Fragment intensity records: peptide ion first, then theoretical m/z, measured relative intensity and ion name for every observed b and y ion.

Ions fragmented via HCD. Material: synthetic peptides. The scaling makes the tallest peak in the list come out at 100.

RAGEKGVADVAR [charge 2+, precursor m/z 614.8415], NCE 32
m/z 175.119 intensidad 45.2 = y1
m/z 345.224 intensidad 100.0 = y3
m/z 414.210 intensidad 13.1 = b4
m/z 442.733 intensidad 12.7 = b9^2
m/z 687.378 intensidad 10.4 = y7
m/z 815.473 intensidad 12.1 = y8
m/z 884.458 intensidad 89.1 = b9
m/z 1001.537 intensidad 7.9 = y10
m/z 1054.564 intensidad 19.9 = b11
m/z 1072.575 intensidad 17.9 = y11

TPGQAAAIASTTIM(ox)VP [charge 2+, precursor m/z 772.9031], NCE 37
m/z 116.071 intensidad 89.9 = y1
m/z 199.108 intensidad 12.3 = b2
m/z 215.139 intensidad 48.6 = y2
m/z 362.174 intensidad 17.9 = y3
m/z 384.188 intensidad 29.0 = b4
m/z 455.225 intensidad 14.0 = b5
m/z 526.262 intensidad 23.6 = b6
m/z 597.299 intensidad 52.1 = b7
m/z 710.383 intensidad 100.0 = b8
m/z 781.420 intensidad 75.9 = b9
m/z 868.452 intensidad 26.4 = b10
m/z 969.500 intensidad 7.8 = b11
m/z 1070.548 intensidad 10.0 = b12

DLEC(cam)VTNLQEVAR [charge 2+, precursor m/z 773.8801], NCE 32
m/z 175.119 intensidad 12.0 = y1
m/z 229.118 intensidad 38.5 = b2
m/z 246.156 intensidad 19.7 = y2
m/z 345.224 intensidad 12.6 = y3
m/z 358.161 intensidad 17.6 = b3
m/z 465.754 intensidad 0.5 = y8^2
m/z 474.267 intensidad 14.7 = y4
m/z 518.192 intensidad 8.4 = b4
m/z 595.303 intensidad 0.9 = y10^2
m/z 602.326 intensidad 26.0 = y5
m/z 617.260 intensidad 2.6 = b5
m/z 715.410 intensidad 19.1 = y6
m/z 718.308 intensidad 1.4 = b6
m/z 829.453 intensidad 30.7 = y7
m/z 930.500 intensidad 100.0 = y8
m/z 945.435 intensidad 2.8 = b8
m/z 1029.569 intensidad 36.1 = y9
m/z 1189.599 intensidad 31.9 = y10
m/z 1318.642 intensidad 8.2 = y11

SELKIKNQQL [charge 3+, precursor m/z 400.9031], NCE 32
m/z 132.102 intensidad 54.9 = y1
m/z 217.082 intensidad 100.0 = b2
m/z 260.160 intensidad 2.7 = y2
m/z 330.166 intensidad 10.0 = b3
m/z 407.245 intensidad 5.8 = b7^2
m/z 436.272 intensidad 10.9 = y7^2
m/z 458.261 intensidad 7.3 = b4
m/z 471.274 intensidad 13.9 = b8^2
m/z 492.814 intensidad 4.5 = y8^2
m/z 535.304 intensidad 2.4 = b9^2
m/z 557.335 intensidad 3.2 = y9^2
m/z 571.345 intensidad 17.9 = b5
m/z 630.357 intensidad 7.4 = y5
m/z 743.441 intensidad 15.1 = y6
m/z 871.536 intensidad 3.6 = y7

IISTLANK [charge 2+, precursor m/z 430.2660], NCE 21
m/z 147.113 intensidad 0.4 = y1
m/z 227.175 intensidad 27.2 = b2
m/z 261.156 intensidad 1.7 = y2
m/z 314.207 intensidad 1.4 = b3
m/z 317.182 intensidad 0.3 = y6^2
m/z 332.193 intensidad 2.1 = y3
m/z 373.724 intensidad 1.2 = y7^2
m/z 415.255 intensidad 0.4 = b4
m/z 445.277 intensidad 1.9 = y4
m/z 546.325 intensidad 3.7 = y5
m/z 633.357 intensidad 100.0 = y6
m/z 713.419 intensidad 0.1 = b7
m/z 746.441 intensidad 10.7 = y7

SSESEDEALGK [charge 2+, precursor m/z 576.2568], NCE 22
m/z 147.113 intensidad 4.9 = y1
m/z 175.071 intensidad 52.8 = b2
m/z 204.134 intensidad 57.9 = y2
m/z 304.114 intensidad 24.8 = b3
m/z 317.218 intensidad 14.6 = y3
m/z 388.255 intensidad 15.0 = y4
m/z 391.146 intensidad 15.8 = b4
m/z 489.225 intensidad 35.1 = y9^2
m/z 517.298 intensidad 8.3 = y5
m/z 520.189 intensidad 7.4 = b5
m/z 532.741 intensidad 20.8 = y10^2
m/z 632.325 intensidad 31.6 = y6
m/z 635.216 intensidad 3.3 = b6
m/z 761.368 intensidad 30.2 = y7
m/z 764.258 intensidad 3.0 = b7
m/z 835.295 intensidad 6.0 = b8
m/z 848.400 intensidad 100.0 = y8
m/z 948.379 intensidad 14.6 = b9
m/z 977.442 intensidad 55.1 = y9
m/z 1005.401 intensidad 3.3 = b10
m/z 1064.474 intensidad 3.0 = y10

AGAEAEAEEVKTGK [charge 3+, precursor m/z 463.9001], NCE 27
m/z 129.066 intensidad 41.4 = b2
m/z 147.113 intensidad 9.4 = y1
m/z 200.103 intensidad 20.4 = b3
m/z 204.134 intensidad 8.4 = y2
m/z 266.676 intensidad 2.4 = y5^2
m/z 305.182 intensidad 12.4 = y3
m/z 329.146 intensidad 13.6 = b4
m/z 331.198 intensidad 3.4 = y6^2
m/z 395.719 intensidad 4.2 = y7^2
m/z 400.183 intensidad 2.9 = b5
m/z 431.237 intensidad 28.2 = y8^2
m/z 433.277 intensidad 11.4 = y4
m/z 495.759 intensidad 24.1 = y9^2
m/z 531.277 intensidad 100.0 = y10^2
m/z 532.345 intensidad 13.4 = y5
m/z 595.799 intensidad 71.2 = y11^2
m/z 600.262 intensidad 3.0 = b7
m/z 631.317 intensidad 45.4 = y12^2
m/z 659.828 intensidad 85.5 = y13^2
m/z 661.388 intensidad 17.3 = y6
m/z 790.430 intensidad 18.7 = y7
m/z 861.468 intensidad 35.0 = y8
m/z 990.510 intensidad 11.2 = y9
m/z 1061.547 intensidad 8.5 = y10

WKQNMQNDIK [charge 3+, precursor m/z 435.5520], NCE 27
m/z 147.113 intensidad 79.4 = y1
m/z 260.197 intensidad 100.0 = y2
m/z 279.145 intensidad 1.4 = b4^2
m/z 309.166 intensidad 2.2 = y5^2
m/z 315.182 intensidad 4.8 = b2
m/z 344.665 intensidad 6.8 = b5^2
m/z 374.687 intensidad 3.3 = y6^2
m/z 375.224 intensidad 7.5 = y3
m/z 408.695 intensidad 1.2 = b6^2
m/z 443.240 intensidad 6.6 = b3
m/z 465.716 intensidad 0.8 = b7^2
m/z 489.267 intensidad 38.8 = y4
m/z 495.737 intensidad 1.7 = y8^2
m/z 523.230 intensidad 10.1 = b8^2
m/z 557.283 intensidad 22.2 = b4
m/z 559.785 intensidad 47.9 = y9^2
m/z 579.772 intensidad 2.1 = b9^2
m/z 617.325 intensidad 37.3 = y5
m/z 688.324 intensidad 5.7 = b5
m/z 748.366 intensidad 7.0 = y6
m/z 816.382 intensidad 0.8 = b6
m/z 862.409 intensidad 5.9 = y7
m/z 990.467 intensidad 2.8 = y8
m/z 1045.452 intensidad 1.0 = b8

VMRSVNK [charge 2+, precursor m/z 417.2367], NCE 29
m/z 147.113 intensidad 100.0 = y1
m/z 231.116 intensidad 4.0 = b2
m/z 261.156 intensidad 20.8 = y2
m/z 367.703 intensidad 10.0 = y6^2
m/z 387.217 intensidad 10.8 = b3
m/z 447.256 intensidad 3.6 = y4
m/z 474.249 intensidad 24.3 = b4
m/z 573.318 intensidad 52.8 = b5
m/z 603.357 intensidad 18.6 = y5
m/z 687.361 intensidad 89.2 = b6
m/z 734.398 intensidad 37.1 = y6

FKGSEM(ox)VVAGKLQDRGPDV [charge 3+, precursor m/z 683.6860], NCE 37
m/z 118.086 intensidad 2.4 = y1
m/z 276.171 intensidad 32.2 = b2
m/z 330.166 intensidad 7.8 = y3
m/z 333.192 intensidad 6.4 = b3
m/z 348.655 intensidad 12.8 = b6^2
m/z 387.187 intensidad 6.7 = y4
m/z 398.189 intensidad 3.4 = b7^2
m/z 420.224 intensidad 1.7 = b4
m/z 514.280 intensidad 11.7 = y9^2
m/z 542.791 intensidad 13.0 = y10^2
m/z 543.289 intensidad 49.9 = y5
m/z 549.267 intensidad 8.6 = b5
m/z 578.309 intensidad 19.2 = y11^2
m/z 627.844 intensidad 15.7 = y12^2
m/z 658.315 intensidad 33.8 = y6
m/z 677.378 intensidad 9.2 = y13^2
m/z 696.302 intensidad 16.6 = b6
m/z 750.896 intensidad 4.2 = y14^2
m/z 786.374 intensidad 65.0 = y7
m/z 795.371 intensidad 14.9 = b7
m/z 815.417 intensidad 2.7 = y15^2
m/z 858.933 intensidad 1.8 = y16^2
m/z 887.444 intensidad 19.8 = y17^2
m/z 894.439 intensidad 6.3 = b8
m/z 899.458 intensidad 84.2 = y8
m/z 951.491 intensidad 4.0 = y18^2
m/z 965.476 intensidad 2.2 = b9
m/z 966.486 intensidad 1.7 = b18^2
m/z 1022.498 intensidad 3.0 = b10
m/z 1027.553 intensidad 14.2 = y9
m/z 1084.575 intensidad 72.2 = y10
m/z 1150.593 intensidad 1.8 = b11
m/z 1155.612 intensidad 100.0 = y11
m/z 1254.680 intensidad 45.7 = y12
m/z 1353.749 intensidad 11.4 = y13

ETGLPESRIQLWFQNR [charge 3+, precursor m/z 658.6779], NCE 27
m/z 175.119 intensidad 0.5 = y1
m/z 231.098 intensidad 1.9 = b2
m/z 282.648 intensidad 0.2 = y4^2
m/z 288.119 intensidad 6.5 = b3
m/z 289.162 intensidad 0.2 = y2
m/z 375.688 intensidad 0.4 = y5^2
m/z 401.203 intensidad 2.4 = b4
m/z 417.220 intensidad 0.7 = y3
m/z 432.230 intensidad 0.1 = y6^2
m/z 552.801 intensidad 0.6 = y8^2
m/z 564.289 intensidad 2.5 = y4
m/z 612.833 intensidad 0.1 = b11^2
m/z 630.852 intensidad 0.5 = y9^2
m/z 674.368 intensidad 7.5 = y10^2
m/z 738.889 intensidad 3.1 = y11^2
m/z 750.368 intensidad 2.5 = y5
m/z 779.407 intensidad 2.6 = b13^2
m/z 787.415 intensidad 100.0 = y12^2
m/z 843.957 intensidad 1.1 = y13^2
m/z 863.452 intensidad 1.4 = y6
m/z 870.432 intensidad 0.1 = b8
m/z 872.468 intensidad 11.6 = y14^2
m/z 922.992 intensidad 0.7 = y15^2
m/z 983.516 intensidad 0.1 = b9
m/z 991.511 intensidad 0.5 = y7
m/z 1104.595 intensidad 0.3 = y8
m/z 1111.574 intensidad 0.2 = b10
m/z 1224.658 intensidad 0.1 = b11

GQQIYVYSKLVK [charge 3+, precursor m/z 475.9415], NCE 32
m/z 147.113 intensidad 45.6 = y1
m/z 186.087 intensidad 80.0 = b2
m/z 246.181 intensidad 16.3 = y2
m/z 287.700 intensidad 3.5 = y5^2
m/z 314.146 intensidad 18.1 = b3
m/z 359.265 intensidad 16.4 = y3
m/z 369.231 intensidad 23.3 = y6^2
m/z 418.766 intensidad 19.5 = y7^2
m/z 427.230 intensidad 4.5 = b4
m/z 487.360 intensidad 12.7 = y4
m/z 500.297 intensidad 37.1 = y8^2
m/z 534.280 intensidad 0.9 = b9^2
m/z 556.839 intensidad 11.9 = y9^2
m/z 574.392 intensidad 47.9 = y5
m/z 590.293 intensidad 2.5 = b5
m/z 620.869 intensidad 2.6 = y10^2
m/z 689.362 intensidad 1.3 = b6
m/z 737.456 intensidad 100.0 = y6
m/z 836.524 intensidad 46.2 = y7
m/z 999.587 intensidad 43.6 = y8
m/z 1112.671 intensidad 2.1 = y9

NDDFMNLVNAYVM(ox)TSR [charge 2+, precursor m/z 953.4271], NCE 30
m/z 175.119 intensidad 9.2 = y1
m/z 230.077 intensidad 38.7 = b2
m/z 262.151 intensidad 5.1 = y2
m/z 345.104 intensidad 42.5 = b3
m/z 363.199 intensidad 6.4 = y3
m/z 492.173 intensidad 34.2 = b4
m/z 510.234 intensidad 19.7 = y4
m/z 609.302 intensidad 23.2 = y5
m/z 623.213 intensidad 6.4 = b5
m/z 737.256 intensidad 10.3 = b6
m/z 772.366 intensidad 33.1 = y6
m/z 781.379 intensidad 5.4 = y13^2
m/z 843.403 intensidad 24.5 = y7
m/z 850.340 intensidad 22.8 = b7
m/z 957.446 intensidad 100.0 = y8
m/z 1056.514 intensidad 83.1 = y9
m/z 1169.598 intensidad 26.2 = y10
m/z 1283.641 intensidad 41.2 = y11
m/z 1414.682 intensidad 20.8 = y12

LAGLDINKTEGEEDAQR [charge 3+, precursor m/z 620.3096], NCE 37
m/z 175.119 intensidad 37.4 = y1
m/z 185.128 intensidad 95.7 = b2
m/z 242.150 intensidad 80.5 = b3
m/z 303.178 intensidad 9.7 = y2
m/z 355.234 intensidad 1.9 = b4
m/z 374.215 intensidad 100.0 = y3
m/z 470.261 intensidad 8.1 = b5
m/z 489.242 intensidad 32.3 = y4
m/z 528.290 intensidad 0.8 = b10^2
m/z 581.770 intensidad 20.8 = y10^2
m/z 583.345 intensidad 0.5 = b6
m/z 618.284 intensidad 34.1 = y5
m/z 638.792 intensidad 14.6 = y11^2
m/z 695.334 intensidad 7.7 = y12^2
m/z 697.388 intensidad 0.5 = b7
m/z 747.327 intensidad 9.7 = y6
m/z 752.847 intensidad 11.9 = y13^2
m/z 804.348 intensidad 72.1 = y7
m/z 809.389 intensidad 2.0 = y14^2
m/z 837.900 intensidad 11.9 = y15^2
m/z 873.419 intensidad 8.8 = y16^2
m/z 933.391 intensidad 56.9 = y8
m/z 1034.438 intensidad 98.5 = y9
m/z 1162.533 intensidad 25.1 = y10
m/z 1276.576 intensidad 31.0 = y11
m/z 1389.661 intensidad 2.9 = y12
m/z 1504.687 intensidad 2.2 = y13